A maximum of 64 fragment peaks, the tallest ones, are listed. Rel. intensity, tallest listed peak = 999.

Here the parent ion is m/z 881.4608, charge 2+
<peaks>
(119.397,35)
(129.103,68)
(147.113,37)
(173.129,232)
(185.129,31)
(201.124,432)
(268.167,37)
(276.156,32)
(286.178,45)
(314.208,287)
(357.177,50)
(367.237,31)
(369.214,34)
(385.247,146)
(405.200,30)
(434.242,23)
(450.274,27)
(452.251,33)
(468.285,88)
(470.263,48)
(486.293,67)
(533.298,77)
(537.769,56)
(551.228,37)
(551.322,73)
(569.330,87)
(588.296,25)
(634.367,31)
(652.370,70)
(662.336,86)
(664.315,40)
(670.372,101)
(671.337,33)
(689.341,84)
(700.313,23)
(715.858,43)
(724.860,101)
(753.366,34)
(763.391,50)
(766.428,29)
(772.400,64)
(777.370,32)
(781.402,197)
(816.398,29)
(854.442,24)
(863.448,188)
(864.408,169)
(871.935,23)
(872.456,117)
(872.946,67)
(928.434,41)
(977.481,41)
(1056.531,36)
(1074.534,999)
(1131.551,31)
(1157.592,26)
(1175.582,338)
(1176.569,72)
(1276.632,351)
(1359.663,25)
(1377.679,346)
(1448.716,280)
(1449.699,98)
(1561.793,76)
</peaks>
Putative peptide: TVIATTTPISDEKEEK 99%
Elemental formula: C75H128N18O30 | Theoretical neutral mass: 1760.9044 Da | Mass error: +1.5 ppm | Bonds covered: 13 of 15 | Protein: UPF0292 protein MMP1348 (MMP1348, Q6LXK2) | Measured neutral mass: 1760.907 Da | Order not fixed by the main ion series: T1-V2, I9-S10
Fragment annotation: 147.113 y1 +K | 276.156 y2 +E | 405.200 y3 +E | 533.298 y4 +K | 662.336 y5 +E | 777.370 y6 +D | 977.481 y8 +IS | 1074.534 y9 +P | 537.769 y9++ | 1175.582 y10 +T | 588.296 y10++ | 1276.632 y11 +T | 1377.679 y12 +T | 689.341 y12++ | 1448.716 y13 +A | 724.860 y13++ | 1561.793 y14 +I | 781.402 y14++ | 201.124 b2 +TV | 314.208 b3 +I | 385.247 b4 +A | 486.293 b5 +T | 129.103 y1-H2O | 1056.531 y9-H2O | 1359.663 y12-H2O | 715.858 y13-H2O++ | 772.400 y14-H2O++ | 367.237 b4-H2O | 468.285 b5-H2O | 569.330 b6-H2O | 670.372 b7-H2O | 173.129 a2 | 872.456 parent-H2O++ | 872.946 parent-NH3++ | 185.129 int(IA) | 268.167 int(IAT-H2O) | 286.178 int(IAT)

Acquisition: Species in the dataset: Nitratidesulfovibrio vulgaris str. Hildenborough and Methanococcus maripaludis S2. Sample details: treatment: monoculture; material: whole cells; medium: CCMA medium, anaerobic, 37 °C; time: stationary phase. The digest was prepared with trypsin. Spectra were acquired by HCD fragmentation; the instrument was Orbitrap Exploris 480.